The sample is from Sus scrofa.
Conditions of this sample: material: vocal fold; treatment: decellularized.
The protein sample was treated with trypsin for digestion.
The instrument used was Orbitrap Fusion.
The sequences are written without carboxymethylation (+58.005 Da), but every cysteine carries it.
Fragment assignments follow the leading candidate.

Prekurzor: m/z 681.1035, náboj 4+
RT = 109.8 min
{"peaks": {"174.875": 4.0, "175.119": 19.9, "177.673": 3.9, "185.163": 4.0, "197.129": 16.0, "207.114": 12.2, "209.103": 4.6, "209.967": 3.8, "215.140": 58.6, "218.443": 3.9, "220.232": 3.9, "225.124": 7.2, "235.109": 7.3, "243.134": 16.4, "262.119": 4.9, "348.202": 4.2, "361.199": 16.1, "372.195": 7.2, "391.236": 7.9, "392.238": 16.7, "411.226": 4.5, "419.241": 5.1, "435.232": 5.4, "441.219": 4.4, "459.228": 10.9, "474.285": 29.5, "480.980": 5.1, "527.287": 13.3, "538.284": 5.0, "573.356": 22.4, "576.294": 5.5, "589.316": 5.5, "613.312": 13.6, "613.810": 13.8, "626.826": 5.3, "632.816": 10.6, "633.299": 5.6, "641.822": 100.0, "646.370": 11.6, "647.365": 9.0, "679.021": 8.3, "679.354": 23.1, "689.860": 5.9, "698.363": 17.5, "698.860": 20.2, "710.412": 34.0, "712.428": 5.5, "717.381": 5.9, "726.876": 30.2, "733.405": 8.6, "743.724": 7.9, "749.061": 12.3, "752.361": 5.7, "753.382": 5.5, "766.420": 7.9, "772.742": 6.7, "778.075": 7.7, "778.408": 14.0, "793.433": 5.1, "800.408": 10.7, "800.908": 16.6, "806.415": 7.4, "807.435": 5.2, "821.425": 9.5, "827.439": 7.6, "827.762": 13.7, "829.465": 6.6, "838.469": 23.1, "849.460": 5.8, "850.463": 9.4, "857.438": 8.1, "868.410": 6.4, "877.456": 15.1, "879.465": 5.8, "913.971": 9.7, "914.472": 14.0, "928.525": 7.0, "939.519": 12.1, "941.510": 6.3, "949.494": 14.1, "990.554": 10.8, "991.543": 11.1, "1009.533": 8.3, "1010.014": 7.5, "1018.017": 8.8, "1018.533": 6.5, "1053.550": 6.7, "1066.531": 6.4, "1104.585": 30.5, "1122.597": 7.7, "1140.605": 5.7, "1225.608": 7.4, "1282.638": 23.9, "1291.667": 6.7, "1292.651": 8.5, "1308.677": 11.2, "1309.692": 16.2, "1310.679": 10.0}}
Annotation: 175.119 y1, 361.199 y2, 474.285 y3, 573.356 y4, 710.412 y5, 838.469 y6, 939.519 y7, 1053.550 y8, 527.287 y8^2, 1225.608 y10, 613.312 y10^2, 1282.638 y11, 641.822 y11^2, 698.363 y12^2, 726.876 y13^2, 800.408 y14^2, 857.438 y15^2, 913.971 y16^2, 949.494 y17^2, 1018.017 y18^2, 679.021 y18^3, 749.061 y20^3, 778.075 y21^3, 243.134 b2, 1122.597 b10, 411.226 y6-NH3^2, 576.294 y9-NH3^2, 632.816 y11-H2O^2, 633.299 y11-NH3^2, 689.860 y12-NH3^2, 225.124 b2-H2O, 372.195 b3-H2O, 459.228 b4-H2O, 806.415 b7-H2O, 877.456 b8-H2O, 990.554 b9-H2O, 1104.585 b10-H2O, 626.826 b11-NH3^2, 1308.677 b12-H2O, 1066.531 b20-NH3^2, 215.140 a2, 207.114 int FS-CO, 209.103 int HA, 235.109 int FS, 262.119 int NF, 348.202 int PLH, 419.241 int PLHA, 646.370 int PLHALN, 613.810 y10^2 13C, 698.860 y12^2 13C, 778.408 y21^3 13C, 800.908 y14^2 13C, 914.472 y16^2 13C
Top candidate: ELFSPLHALNFGIGGDNTQHVLWR (99%)
Bonds covered: 20 of 23 | Measured neutral mass: 2720.385 Da | Stretches of unproven order: E1-L2, P5-L6, G15-D16